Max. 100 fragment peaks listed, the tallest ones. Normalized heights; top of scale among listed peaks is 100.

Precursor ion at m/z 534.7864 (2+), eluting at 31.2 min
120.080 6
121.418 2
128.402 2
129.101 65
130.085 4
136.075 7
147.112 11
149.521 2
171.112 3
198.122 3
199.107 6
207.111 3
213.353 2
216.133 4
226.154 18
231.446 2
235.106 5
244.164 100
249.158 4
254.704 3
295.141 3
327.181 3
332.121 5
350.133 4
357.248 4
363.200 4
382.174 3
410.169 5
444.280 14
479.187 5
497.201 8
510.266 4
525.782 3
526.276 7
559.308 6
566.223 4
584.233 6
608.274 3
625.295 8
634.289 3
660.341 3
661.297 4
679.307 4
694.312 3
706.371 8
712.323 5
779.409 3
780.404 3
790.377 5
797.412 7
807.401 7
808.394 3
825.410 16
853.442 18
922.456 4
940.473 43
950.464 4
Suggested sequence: KSFFDSLPK
ID confidence: 99%
Alternatives: nothing close
Modifications: none | Precursor error: -6.5 ppm | Intensity explained: 85% | Backbone bonds with an ion: 8 of 8 | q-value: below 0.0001 | Source protein: UDP-N-acetylmuramoyl-L-alanyl-D-glutamate--2,6-diaminopimelate ligase (murE, A5FIX9) | Residues: 222-230
Annotated peaks:
120.080 F immonium
129.101 y1-H2O
130.085 y1-NH3
147.112 y1
198.122 b2-H2O
199.107 b2-NH3
207.111 internal-SF-CO
216.133 b2
226.154 y2-H2O
235.106 internal-SF
244.164 y2
295.141 internal-FF
332.121 internal-FDS-H2O
350.133 internal-FDS
357.248 y3
363.200 b3
382.174 internal-SFF
410.169 internal-FFD
444.280 y4
497.201 internal-SFFD
510.266 b4
525.782 parent-H2O++
526.276 parent-NH3++
559.308 y5
608.274 b5-NH3
625.295 b5
694.312 b6-H2O
706.371 y6
712.323 b6
797.412 a7
807.401 b7-H2O
825.410 b7
853.442 y7
922.456 b8
940.473 y8

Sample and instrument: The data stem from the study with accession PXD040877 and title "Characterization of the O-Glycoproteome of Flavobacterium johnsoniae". The sample was taken from Flavobacterium johnsoniae UW101. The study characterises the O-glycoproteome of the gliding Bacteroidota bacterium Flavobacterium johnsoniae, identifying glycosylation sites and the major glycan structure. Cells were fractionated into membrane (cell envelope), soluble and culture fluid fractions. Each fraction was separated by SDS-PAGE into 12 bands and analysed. Peptides were produced with trypsin as the protease. Source instrument: Orbitrap Fusion Lumos.